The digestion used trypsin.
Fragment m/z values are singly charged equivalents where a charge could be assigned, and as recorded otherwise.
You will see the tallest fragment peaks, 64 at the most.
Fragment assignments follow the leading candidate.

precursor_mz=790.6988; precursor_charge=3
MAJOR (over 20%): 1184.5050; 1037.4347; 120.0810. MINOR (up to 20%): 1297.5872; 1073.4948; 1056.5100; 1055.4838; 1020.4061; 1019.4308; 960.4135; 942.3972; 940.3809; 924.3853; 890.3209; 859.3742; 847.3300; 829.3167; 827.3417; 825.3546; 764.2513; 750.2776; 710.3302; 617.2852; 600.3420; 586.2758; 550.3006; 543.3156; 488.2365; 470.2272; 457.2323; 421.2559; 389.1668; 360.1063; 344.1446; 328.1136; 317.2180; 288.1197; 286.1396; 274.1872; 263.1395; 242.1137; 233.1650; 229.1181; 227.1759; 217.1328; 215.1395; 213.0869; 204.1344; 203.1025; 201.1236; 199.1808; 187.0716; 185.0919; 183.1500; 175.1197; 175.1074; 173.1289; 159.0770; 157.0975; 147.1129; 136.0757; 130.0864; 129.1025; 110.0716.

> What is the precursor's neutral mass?
The value is 2369.075 Da, the product of (m/z − 1.00728) and 3.

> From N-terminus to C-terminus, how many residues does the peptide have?
20 residues in total.

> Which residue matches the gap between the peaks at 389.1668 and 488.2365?
gap=99.0697; residue=valine (V); residue mass=99.0684

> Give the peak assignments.
175.1197 → y1
274.1872 → y2
421.2559 → y3
550.3006 → y4
710.3302 → y5
825.3546 → y6
940.3809 → y7
1037.4347 → y8
1184.5050 → y9
1297.5872 → y10
203.1025 → b2
389.1668 → b4
488.2365 → b5
847.3300 → b8
960.4135 → b9
1073.4948 → b10
1019.4308 → y8-H2O
1020.4061 → y8-NH3
185.0919 → b2-H2O
242.1137 → b3-H2O
470.2272 → b5-H2O
829.3167 → b8-H2O
942.3972 → b9-H2O
1055.4838 → b10-H2O
175.1074 → a2
159.0770 → TG internal
187.0716 → GE internal
199.1808 → LL-CO internal
201.1236 → EV-CO internal
213.0869 → PD internal
227.1759 → LL internal
229.1181 → EV internal
286.1396 → GEV internal
288.1197 → TGE internal
328.1136 → PDD internal
344.1446 → VED internal
360.1063 → EDD internal
457.2323 → DDLL internal
764.2513 → PDDC(+57.02)EF internal
120.0810 → imm F

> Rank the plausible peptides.
- TTGEVEDDLLIFPDDC(+57.02)EFVR 0.99